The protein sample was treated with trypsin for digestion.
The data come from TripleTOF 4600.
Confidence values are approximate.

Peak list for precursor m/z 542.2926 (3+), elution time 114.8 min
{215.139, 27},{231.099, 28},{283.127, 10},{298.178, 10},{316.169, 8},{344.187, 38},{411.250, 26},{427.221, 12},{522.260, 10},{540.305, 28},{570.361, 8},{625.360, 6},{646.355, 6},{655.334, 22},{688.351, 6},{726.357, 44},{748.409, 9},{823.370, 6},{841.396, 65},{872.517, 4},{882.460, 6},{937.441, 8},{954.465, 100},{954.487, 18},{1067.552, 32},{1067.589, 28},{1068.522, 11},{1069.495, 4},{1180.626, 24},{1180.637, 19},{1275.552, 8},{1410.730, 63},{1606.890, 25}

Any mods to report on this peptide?
No, there is none to report.

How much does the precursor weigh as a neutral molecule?
From (m/z − 1.00728) × 3 we get 1623.856 Da.

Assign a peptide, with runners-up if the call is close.
TLTELILDADEHVR 99%

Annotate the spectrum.
y3+ = 411.250; y6+ = 726.357; y7+ = 841.396; y8+ = 954.465; y9+ = 1067.552; y10+ = 1180.637; y11++ = 655.334; y12+ = 1410.730; b2+ = 215.139; y7-H2O+ = 823.370; y8-NH3+ = 937.441; b3-H2O+ = 298.178; b4-H2O+ = 427.221; b5-H2O+ = 540.305; internal TE = 231.099

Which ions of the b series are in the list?
b2.

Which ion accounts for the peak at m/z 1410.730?
The ion observed at m/z 1410.730 is y12+. It represents the last 12 residues (TELILDADEHVR), charge 1+.